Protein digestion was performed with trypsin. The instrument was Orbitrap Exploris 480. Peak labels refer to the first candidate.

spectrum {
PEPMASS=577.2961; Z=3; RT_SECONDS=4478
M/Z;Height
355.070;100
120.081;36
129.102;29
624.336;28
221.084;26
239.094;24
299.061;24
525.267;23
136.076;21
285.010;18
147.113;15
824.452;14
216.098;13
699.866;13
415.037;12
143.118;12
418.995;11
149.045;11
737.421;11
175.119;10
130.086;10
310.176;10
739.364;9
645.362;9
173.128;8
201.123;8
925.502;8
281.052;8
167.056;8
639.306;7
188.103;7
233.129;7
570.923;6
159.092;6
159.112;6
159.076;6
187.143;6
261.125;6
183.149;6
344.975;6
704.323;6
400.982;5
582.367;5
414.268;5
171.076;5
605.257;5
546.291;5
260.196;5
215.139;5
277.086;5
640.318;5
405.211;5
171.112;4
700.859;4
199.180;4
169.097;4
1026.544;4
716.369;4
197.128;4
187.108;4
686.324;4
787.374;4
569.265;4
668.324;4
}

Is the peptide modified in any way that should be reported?
Yes. Reportable: oxidation on M4.

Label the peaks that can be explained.
147.113,y(1)
310.176,y(2)
525.267,y(4)
624.336,y(5)
737.421,y(6)
824.452,y(7)
925.502,y(8)
1026.544,y(9)
216.098,b(2)
605.257,b(5)
704.323,b(6)
129.102,y(1)-18
130.086,y(1)-17
686.324,b(6)-18
787.374,b(7)-18
188.103,a(2)
136.076,imm(Y)

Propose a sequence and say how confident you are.
NTIM[Oxidation]EVTTSLVSQYK
Probability: 99%

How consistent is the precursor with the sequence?
We calculate m/z 577.2941, so the error is +3.5 ppm.

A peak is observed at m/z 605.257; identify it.
What appears at m/z 605.257 is b(5), namely the first 5 residues (NTIME), charge 1+.

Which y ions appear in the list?
y1, y2, y4, y5, y6, y7, y8 and y9.

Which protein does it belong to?
Complement C3 (LOC127354389, A0A8C4HN87), residues 658 to 672.